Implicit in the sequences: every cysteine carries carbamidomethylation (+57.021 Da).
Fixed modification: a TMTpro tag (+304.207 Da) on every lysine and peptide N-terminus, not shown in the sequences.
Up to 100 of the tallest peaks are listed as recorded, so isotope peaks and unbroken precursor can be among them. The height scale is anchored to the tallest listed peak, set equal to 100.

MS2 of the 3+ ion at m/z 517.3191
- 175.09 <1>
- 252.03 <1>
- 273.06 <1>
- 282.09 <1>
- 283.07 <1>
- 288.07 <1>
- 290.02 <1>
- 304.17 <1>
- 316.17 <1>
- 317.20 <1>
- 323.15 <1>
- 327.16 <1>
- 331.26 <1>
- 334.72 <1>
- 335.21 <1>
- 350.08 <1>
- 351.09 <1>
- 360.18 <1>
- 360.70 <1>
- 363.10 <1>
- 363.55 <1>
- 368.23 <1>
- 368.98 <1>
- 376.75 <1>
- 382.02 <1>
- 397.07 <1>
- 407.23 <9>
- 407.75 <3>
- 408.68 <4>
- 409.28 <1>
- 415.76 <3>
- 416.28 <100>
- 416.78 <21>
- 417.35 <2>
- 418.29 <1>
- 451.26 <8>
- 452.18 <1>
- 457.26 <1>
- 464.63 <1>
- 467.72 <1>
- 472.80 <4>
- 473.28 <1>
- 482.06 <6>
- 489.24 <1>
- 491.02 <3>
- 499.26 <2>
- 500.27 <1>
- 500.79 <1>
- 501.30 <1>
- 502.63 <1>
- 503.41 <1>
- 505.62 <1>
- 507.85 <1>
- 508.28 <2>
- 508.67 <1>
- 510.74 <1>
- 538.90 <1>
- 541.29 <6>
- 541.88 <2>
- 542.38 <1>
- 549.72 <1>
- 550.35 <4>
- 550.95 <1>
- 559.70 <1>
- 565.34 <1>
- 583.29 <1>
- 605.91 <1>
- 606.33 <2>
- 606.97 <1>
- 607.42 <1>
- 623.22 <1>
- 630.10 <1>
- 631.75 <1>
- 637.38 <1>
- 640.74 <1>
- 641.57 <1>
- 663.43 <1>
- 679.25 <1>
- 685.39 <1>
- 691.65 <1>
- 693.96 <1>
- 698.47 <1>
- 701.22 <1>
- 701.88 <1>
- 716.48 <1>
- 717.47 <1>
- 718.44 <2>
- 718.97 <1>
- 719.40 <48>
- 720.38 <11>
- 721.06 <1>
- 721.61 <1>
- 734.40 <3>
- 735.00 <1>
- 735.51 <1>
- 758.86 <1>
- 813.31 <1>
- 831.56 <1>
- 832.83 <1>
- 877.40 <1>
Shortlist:
1. DSVLPPSVK (99%)
Molecular formula: C58[13C]14H122N12[15N]4O20
Calculated monoisotopic mass: 1548.9372 Da
Precursor mass error: -1.1 ppm
Order taken from the database: D1-V3, P6-S7
Marked peaks: 407.23 -> y5-H2O++, 408.68 -> b5++, 416.28 -> y5++, 451.26 -> y1, 452.18 -> y1 isotope, 472.80 -> y6++, 541.29 -> b8-H2O++, 550.35 -> y2, 719.40 -> b4, 720.38 -> b4 isotope, 734.40 -> y4

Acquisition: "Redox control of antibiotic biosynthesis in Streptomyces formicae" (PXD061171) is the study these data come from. Sample species: Streptomyces formicae. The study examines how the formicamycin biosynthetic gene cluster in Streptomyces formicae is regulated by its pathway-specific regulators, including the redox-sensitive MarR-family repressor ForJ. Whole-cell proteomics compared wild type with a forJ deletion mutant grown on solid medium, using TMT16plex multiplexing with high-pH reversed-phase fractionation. Proteins were cut into peptides with trypsin. Fragmentation: CID; instrument: Orbitrap Eclipse. Fragment m/z values are accurate only to about 0.5.